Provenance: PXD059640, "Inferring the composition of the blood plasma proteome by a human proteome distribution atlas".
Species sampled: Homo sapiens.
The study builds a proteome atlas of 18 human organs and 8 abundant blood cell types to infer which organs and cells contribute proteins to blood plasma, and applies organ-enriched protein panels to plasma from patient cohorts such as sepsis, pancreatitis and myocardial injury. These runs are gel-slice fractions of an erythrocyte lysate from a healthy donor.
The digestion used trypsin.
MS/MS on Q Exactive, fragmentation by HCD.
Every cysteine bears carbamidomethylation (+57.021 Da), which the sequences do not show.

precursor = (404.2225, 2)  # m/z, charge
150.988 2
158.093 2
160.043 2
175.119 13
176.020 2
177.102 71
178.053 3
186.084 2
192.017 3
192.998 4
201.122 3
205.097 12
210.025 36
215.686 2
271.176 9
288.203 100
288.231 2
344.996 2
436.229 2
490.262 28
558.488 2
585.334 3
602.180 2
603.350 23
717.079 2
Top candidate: GFLSDLR 0.98
PTMs: none
Formula: C36H58N10O11
Cleavages seen: 4 of 6
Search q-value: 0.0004
Organism: Homo sapiens
Observed mass: 806.430 Da
Stretches of unproven order: G1-F2, S4-D5
What each peak is:
ion	m/z
y1-NH3	158.093
y1	175.119
a2	177.102
internal LS	201.122
b2	205.097
y2-NH3	271.176
y2	288.203
y4	490.262
y5-H2O	585.334
y5	603.350